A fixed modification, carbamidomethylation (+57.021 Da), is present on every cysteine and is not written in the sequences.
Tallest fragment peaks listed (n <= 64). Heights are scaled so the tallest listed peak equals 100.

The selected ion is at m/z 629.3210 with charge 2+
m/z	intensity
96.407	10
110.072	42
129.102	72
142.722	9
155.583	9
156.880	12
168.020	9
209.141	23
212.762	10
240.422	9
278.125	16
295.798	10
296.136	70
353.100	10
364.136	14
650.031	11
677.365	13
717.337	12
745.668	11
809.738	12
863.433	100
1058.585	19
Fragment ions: 110.072 immonium H, 278.125 b3-H2O+, 296.136 b3+, 677.365 y6+, 863.433 y8+
Candidate: ASHVADAVNFAR (very likely)
Mods: none
Chemical formula: C54H84N18O17
Calculated mass: 1256.6262 Da
Explained intensity: 48%
Cleavages seen: 3 of 11
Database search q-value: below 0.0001
From protein: Probable cytosol aminopeptidase (pepA, A0A060HHF3)
Taxon: Nitrososphaera viennensis

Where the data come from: Organism of origin: Nitrososphaera viennensis EN76. The study examines how the soil ammonia-oxidizing archaeon Nitrososphaera viennensis responds to copper limitation induced by the chelator TETA. Transcriptomics compared copper-limited and copper-replete cultures. Proteomics covered only two copper-limited cultures harvested on day 13, with no control proteomes. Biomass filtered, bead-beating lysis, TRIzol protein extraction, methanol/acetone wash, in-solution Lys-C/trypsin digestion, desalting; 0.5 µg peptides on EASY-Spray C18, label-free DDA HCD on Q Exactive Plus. The sample: strain: EN76; material: cells; treatment: copper limitation (TETA chelator); time: 13 days; extract: TRIzol protein extract. enzyme=trypsin. The instrument in this experiment was Q Exactive Plus. Where isotope peaks gave a fragment's charge, it was converted to its singly charged m/z.